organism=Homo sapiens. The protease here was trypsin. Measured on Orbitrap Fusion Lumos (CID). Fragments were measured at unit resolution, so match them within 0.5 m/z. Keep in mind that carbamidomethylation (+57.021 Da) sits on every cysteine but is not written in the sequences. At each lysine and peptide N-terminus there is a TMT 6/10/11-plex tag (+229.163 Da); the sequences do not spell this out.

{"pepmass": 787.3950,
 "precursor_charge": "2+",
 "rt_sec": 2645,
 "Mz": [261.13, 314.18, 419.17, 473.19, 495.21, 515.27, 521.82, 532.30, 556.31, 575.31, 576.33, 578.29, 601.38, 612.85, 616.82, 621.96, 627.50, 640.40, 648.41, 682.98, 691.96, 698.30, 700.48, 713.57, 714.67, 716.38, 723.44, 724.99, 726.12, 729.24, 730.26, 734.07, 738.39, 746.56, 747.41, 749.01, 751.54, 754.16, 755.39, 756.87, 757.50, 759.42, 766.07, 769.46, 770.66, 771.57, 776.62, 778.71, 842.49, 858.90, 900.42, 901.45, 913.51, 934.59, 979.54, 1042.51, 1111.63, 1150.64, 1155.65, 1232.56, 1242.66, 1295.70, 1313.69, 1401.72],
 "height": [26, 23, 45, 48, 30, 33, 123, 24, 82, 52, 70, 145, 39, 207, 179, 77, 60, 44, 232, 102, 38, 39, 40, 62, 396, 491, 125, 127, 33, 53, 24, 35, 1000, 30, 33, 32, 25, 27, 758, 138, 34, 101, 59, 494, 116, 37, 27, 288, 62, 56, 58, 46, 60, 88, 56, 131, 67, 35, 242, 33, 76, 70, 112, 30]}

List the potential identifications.
#1 HQAFEAELSANQ: 0.99

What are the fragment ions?
261.13 is y2, 314.18 is y3-H2O, 419.17 is y4, 495.21 is b2, 515.27 is y5-NH3, 521.82 is b7++, 532.30 is y5, 578.29 is b8++, 713.57 is b4, 714.67 is b11++, 778.71 is prec-H2O++, 842.49 is b5, 913.51 is b6, 1042.51 is b7, 1155.65 is b8, 1242.66 is b9, 1295.70 is b10-H2O, 1313.69 is b10

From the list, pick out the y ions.
y2, y4 and y5.

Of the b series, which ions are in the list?
b2, b4, b5, b6, b7, b8, b9, b10 and b11.